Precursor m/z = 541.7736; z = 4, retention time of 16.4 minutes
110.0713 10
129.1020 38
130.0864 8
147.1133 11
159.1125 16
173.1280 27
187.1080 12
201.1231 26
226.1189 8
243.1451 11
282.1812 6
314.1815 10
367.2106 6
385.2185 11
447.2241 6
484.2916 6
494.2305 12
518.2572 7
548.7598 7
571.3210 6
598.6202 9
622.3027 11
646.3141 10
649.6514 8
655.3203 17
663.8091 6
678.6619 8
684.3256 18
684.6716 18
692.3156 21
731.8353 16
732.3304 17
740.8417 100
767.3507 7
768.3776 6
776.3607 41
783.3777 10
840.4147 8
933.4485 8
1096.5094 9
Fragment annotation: y1 = 147.11, y4 = 447.22, y5 = 518.26, y6 = 646.31, y7 = 783.38, y10 = 1096.51, y10++ = 548.76, y12++ = 663.81, y13++ = 692.32, y14++ = 740.84, y14+++ = 494.23, y15++ = 776.36, y16++ = 840.41, y17+++ = 598.62, y18+++ = 622.30, y19+++ = 655.32, y20+++ = 684.33, b2 = 201.12, y1-H2O = 129.10, y1-NH3 = 130.09, y14-H2O++ = 731.84, y14-NH3++ = 732.33, y15-H2O++ = 767.35, b3-H2O = 282.18, a2 = 173.13, int(SV-CO) = 159.11, int(SV) = 187.11, int(APG) = 226.12, int(NK) = 243.15, int(ANK) = 314.18, int(ANKA) = 385.22, H immonium = 110.07
Candidate: LSVANKAPGTEGQQHQANGEK 99%
Formula: C89H146N30O33 | Theoretical neutral mass: 2163.0669 Da | Mass error: -0.7 ppm | Backbone bonds with an ion: 15 of 20 | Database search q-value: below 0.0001 | Source protein: Protein lifeguard 2 (Faim2, Q8K097) | Location: 6-26 | Neutral mass: 2163.065 Da

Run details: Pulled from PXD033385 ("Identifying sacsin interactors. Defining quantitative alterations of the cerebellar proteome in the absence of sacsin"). Organisms in this study: Homo sapiens and Mus musculus. Mouse cerebellum lysed in 8 M urea, in-solution trypsin digestion, label-free nLC-ESI-MS/MS on Orbitrap Exploris 480; sacsin immunoprecipitation eluates from differentiated SH-SY5Y cells analysed on Q Exactive HF. Sample details: strain: C57BL/6; material: cerebellum; genotype: wild type; extract: whole tissue lysate (8 M urea); method: Orbitrap Exploris 480. The digesting enzyme was trypsin. The technique used to fragment the peptides was HCD.